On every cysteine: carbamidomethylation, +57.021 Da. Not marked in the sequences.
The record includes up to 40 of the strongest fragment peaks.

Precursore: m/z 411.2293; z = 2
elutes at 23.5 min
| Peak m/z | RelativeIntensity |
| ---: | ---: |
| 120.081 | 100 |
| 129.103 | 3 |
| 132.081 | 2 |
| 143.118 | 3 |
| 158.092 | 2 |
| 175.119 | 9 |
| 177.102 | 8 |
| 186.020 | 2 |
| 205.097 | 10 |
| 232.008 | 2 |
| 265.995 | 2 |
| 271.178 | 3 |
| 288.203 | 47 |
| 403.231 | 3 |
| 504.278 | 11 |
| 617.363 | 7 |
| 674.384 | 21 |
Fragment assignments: 175.119: y1, 288.203: y2, 403.231: y3, 504.278: y4, 617.363: y5, 674.384: y6, 205.097: b2, 158.092: y1-17, 271.178: y2-17, 177.102: a2, 120.081: F immonium
Proposed peptides: {"FGLTDLR": 0.99}
Theoretical neutral mass: 820.4443 Da | Cleavages seen: 6 of 6 | Measured neutral mass: 820.444 Da | Order not shown by the fragments: none

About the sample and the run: Digested with trypsin. Instrument: Q Exactive.